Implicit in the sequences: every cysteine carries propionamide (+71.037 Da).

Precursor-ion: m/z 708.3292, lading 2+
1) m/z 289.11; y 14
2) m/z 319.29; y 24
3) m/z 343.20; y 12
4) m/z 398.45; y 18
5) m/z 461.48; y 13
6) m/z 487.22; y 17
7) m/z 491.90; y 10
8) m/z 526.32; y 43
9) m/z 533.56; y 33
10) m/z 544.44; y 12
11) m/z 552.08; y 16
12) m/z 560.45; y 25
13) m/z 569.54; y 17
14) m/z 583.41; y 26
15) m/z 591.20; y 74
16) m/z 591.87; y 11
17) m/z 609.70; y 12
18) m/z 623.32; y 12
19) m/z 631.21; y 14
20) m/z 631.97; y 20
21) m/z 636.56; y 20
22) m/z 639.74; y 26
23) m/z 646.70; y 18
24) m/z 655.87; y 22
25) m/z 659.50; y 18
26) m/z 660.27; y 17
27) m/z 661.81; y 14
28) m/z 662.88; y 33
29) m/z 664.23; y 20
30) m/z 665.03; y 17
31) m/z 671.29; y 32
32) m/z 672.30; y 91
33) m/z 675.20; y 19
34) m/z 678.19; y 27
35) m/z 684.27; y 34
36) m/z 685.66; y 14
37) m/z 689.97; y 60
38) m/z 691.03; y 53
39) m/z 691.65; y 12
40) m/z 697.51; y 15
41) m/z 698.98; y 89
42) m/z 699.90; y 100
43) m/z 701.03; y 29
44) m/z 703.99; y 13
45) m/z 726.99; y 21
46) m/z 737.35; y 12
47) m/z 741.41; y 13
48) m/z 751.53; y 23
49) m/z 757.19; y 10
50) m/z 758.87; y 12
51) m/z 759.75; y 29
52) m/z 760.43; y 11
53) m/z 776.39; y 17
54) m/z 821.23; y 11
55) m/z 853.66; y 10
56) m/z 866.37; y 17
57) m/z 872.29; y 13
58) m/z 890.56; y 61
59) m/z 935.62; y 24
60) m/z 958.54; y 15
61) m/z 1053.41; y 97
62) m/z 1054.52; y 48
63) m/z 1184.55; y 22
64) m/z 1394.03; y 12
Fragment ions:
y(5): 533.56
y(7) +NE: 776.39
y(8) +N: 890.56
y(9) +Y: 1053.41
y(10)++ +K: 591.20
b(4): 526.32
b(10): 1184.55
y(3)-H2O: 343.20
b(5)-NH3: 623.32
b(6)-NH3: 737.35
b(7)-NH3: 866.37
prec-H2O++: 698.98
y(9) isotope: 1054.52
Rank 1: SFKYNNETAEGR (99%)
Chemical formula: C60H90N18O22
Intensity explained: 32%
Bond coverage: 6 of 11
From protein: OmpA family protein (Defa_02150, A0ABQ0E4T6)
Protein positions: 309-320
Measured neutral mass: 1414.644 Da
Order not fixed by the main ion series: S1-F2, N6-E7, T8-E10, G11-R12

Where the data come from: The analysed material came from Desulfovibrio falkowii. Recorded for this sample: strain: G11 (DSM 7057); material: cells; medium: heterotrophic (acetate/H2/CO2/sulphate); time: late exponential phase. Protein cleavage by trypsin. The spectra come from LTQ Orbitrap, and fragmentation was by CID. Fragment masses are of low resolution, good to about 0.5 m/z.